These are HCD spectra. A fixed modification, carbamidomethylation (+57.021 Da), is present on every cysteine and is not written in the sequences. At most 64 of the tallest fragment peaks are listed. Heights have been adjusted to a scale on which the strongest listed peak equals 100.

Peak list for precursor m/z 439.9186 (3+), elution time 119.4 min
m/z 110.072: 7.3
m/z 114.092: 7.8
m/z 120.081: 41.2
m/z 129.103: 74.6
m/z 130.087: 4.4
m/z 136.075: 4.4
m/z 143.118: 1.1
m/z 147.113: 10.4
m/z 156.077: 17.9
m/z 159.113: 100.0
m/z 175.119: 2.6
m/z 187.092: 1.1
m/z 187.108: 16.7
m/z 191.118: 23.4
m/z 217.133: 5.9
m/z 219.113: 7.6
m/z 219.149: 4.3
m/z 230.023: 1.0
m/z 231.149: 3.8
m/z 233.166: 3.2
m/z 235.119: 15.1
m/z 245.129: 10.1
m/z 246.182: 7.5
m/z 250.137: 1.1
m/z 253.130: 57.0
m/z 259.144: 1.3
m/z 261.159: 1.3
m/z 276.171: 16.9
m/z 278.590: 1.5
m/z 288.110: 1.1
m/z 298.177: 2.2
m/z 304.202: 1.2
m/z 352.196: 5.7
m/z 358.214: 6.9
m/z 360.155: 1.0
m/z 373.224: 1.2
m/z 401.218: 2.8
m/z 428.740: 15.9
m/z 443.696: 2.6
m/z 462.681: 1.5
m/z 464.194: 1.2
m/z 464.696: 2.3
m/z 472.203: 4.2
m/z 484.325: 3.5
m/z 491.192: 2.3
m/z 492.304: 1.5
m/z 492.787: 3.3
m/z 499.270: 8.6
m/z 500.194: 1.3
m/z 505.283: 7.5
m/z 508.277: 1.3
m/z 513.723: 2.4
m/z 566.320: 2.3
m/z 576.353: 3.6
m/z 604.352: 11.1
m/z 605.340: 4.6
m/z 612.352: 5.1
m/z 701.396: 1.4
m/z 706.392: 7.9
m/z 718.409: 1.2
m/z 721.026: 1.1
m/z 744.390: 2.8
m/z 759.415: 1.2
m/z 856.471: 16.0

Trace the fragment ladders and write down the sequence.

Given a precursor m/z of 439.9186 and a charge of 3+, the neutral mass equals 1316.734 Da.

Reading the y ions from the C-terminus, with water plus a proton (19.018) as the start:
y1 156.077: +137.059 = H
y2 253.130: +97.053 = P
y3 352.196: +99.066 = V
y4 499.270: +147.074 = F
y5 612.352: +113.082 = L/I
y6 759.415: +147.063 = F
y7 856.471: +97.056 = P
Whole peptide (MH+) minus the last y ion: 461.27 = residues not identified by this step

b ladder from the N-terminus, baseline proton = 1.007:
b2 187.108: +186.101 = perhaps S + V (order unknown)
b? 706.392: +519.284 = residues not identified by this step

The complement of y 856.471 lies 275.17 from b 187.108: perhaps F + K (order unknown)

Reading, N- to C-terminus: [gap 186.101][gap 275.17]PFLFVPH (unresolved stretches are given as masses). Each L may be isoleucine.

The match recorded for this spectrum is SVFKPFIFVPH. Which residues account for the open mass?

186.101 Da is SV, whose residues add up to 186.100.
275.17 Da is FK, whose residues add up to 275.163.
Peptide mass: 1316.728 Da (calculated).

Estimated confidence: very high
Interpreted peaks: y1+ = 156.077, y2+ = 253.130, y3+ = 352.196, y4+ = 499.270, y4++ = 250.137, y5+ = 612.352, y6+ = 759.415, y7+ = 856.471, y7++ = 428.740, y8++ = 492.787, y9++ = 566.320, b2+ = 187.108, b6+ = 706.392, y2-H2O+ = 235.119, a2+ = 159.113, int. PF-CO = 217.133, int. FI-CO = 233.166, int. PF = 245.129, int. FI = 261.159, int. FK = 276.171, int. PFI = 358.214, int. FKP = 373.224, int. PFIF = 505.283, int. PFIFV = 604.352, imm. H = 110.072, imm. F = 120.081